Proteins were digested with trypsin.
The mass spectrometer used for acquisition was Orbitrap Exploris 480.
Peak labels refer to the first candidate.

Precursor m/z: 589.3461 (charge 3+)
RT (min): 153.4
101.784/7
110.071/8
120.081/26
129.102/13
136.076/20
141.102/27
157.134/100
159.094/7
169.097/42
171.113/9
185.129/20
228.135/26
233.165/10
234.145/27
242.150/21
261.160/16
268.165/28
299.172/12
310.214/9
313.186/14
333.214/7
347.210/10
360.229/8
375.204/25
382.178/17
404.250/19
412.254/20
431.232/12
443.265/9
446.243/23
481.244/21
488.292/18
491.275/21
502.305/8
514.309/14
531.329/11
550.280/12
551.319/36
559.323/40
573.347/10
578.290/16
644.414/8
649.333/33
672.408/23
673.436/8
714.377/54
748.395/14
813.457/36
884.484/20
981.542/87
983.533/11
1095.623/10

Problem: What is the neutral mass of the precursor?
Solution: The neutral mass is 1765.016 Da, from (m/z − 1.00728) × 3.

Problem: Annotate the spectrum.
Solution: immonium F 120.08, y1-H2O 129.10, immonium Y 136.08, int PA-CO 141.10, a2 157.13, int PA 169.10, int IG 171.11, b2 185.13, int GAV 228.14, int FI-CO 233.17, y2 234.15, b3 242.15, int FI 261.16, int PAV 268.17, b4 313.19, y3 333.21, int VFI 360.23, int GAVF 375.20, int YFA 382.18, y4 404.25, b5 412.25, int PAVY 431.23, int AVYF 481.24, y9++ 491.28, a6 531.33, y5 551.32, b6 559.32, a7 644.41, int PAVYFA 649.33, b7 672.41, y6 714.38, y7 813.46, y8 884.48, y9 981.54

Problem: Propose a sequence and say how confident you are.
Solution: AIGAVFILPAVYFAVSK
How sure: 99%

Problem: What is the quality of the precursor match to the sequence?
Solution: Error in ppm: -0.8 (calculated m/z 589.3466).